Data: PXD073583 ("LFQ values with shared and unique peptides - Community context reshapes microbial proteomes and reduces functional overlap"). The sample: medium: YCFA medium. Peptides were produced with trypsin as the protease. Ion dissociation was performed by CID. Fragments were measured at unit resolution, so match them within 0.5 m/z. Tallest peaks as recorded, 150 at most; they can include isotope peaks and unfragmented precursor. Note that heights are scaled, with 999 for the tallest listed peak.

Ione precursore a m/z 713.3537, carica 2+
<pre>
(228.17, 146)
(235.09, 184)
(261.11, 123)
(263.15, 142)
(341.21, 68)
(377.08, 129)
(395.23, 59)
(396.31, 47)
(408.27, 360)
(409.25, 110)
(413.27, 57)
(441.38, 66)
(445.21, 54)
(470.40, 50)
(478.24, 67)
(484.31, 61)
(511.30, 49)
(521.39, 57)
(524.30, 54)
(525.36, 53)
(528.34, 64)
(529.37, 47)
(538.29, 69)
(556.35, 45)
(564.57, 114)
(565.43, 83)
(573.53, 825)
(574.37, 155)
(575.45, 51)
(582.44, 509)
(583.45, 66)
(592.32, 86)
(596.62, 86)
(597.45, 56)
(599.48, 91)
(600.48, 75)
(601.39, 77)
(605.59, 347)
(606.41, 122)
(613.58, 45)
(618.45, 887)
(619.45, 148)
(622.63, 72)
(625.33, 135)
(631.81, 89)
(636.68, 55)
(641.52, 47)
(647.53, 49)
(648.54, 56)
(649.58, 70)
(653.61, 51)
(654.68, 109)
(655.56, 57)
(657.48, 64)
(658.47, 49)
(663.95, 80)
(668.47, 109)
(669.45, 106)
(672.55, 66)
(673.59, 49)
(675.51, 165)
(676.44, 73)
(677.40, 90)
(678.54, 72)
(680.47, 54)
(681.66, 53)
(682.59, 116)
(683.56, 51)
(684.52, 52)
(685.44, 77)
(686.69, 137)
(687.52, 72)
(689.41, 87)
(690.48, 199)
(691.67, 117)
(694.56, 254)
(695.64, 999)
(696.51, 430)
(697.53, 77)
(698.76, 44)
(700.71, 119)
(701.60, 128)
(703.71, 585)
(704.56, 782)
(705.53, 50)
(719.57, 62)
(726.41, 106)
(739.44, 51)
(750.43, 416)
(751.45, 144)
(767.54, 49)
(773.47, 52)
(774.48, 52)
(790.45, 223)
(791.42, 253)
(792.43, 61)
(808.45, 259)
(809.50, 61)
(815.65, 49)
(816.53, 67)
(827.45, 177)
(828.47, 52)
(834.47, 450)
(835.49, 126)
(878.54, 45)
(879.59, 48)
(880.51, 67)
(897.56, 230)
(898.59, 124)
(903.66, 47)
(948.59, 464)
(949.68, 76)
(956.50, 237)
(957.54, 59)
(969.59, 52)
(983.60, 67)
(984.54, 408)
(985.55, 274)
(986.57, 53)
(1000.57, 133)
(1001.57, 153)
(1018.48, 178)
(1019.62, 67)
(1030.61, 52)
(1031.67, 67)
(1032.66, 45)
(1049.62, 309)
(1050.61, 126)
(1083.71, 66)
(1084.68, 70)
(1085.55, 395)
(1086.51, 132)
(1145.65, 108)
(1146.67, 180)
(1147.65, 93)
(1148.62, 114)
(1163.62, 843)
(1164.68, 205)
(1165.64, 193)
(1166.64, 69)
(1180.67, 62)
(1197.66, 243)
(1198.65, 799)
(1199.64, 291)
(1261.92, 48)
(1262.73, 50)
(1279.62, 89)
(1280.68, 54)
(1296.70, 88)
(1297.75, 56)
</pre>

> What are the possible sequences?
YVNTNDTPIFNK
Probability: 99%

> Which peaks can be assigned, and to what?
mz,ion
261.11,y2
263.15,b2
408.27,y3
409.25,y3+i
478.24,b4
521.39,y4
582.44,y10(2+)
592.32,b5
601.39,y5-17
618.45,y5
619.45,y5+i
689.41,b6-18
704.56,prec-18(2+)
719.57,y6
790.45,b7-18
791.42,b7-17
792.43,b7-17+i
808.45,b7
809.50,b7+i
816.53,y7-18
834.47,y7
835.49,y7+i
948.59,y8
949.68,y8+i
1000.57,b9-18
1001.57,b9-17
1018.48,b9
1019.62,b9+i
1031.67,y9-18
1049.62,y9
1050.61,y9+i
1145.65,y10-18
1146.67,y10-17
1148.62,b10-17
1163.62,y10
1164.68,y10+i
1279.62,b11
1280.68,b11+i

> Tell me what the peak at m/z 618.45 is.
The peak at m/z 618.45 comes from y5, that is, the last 5 residues (PIFNK), charge 1+.

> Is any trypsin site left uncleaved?
The peptide contains none.

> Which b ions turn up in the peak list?
b2, b4, b5, b7, b9 and b11.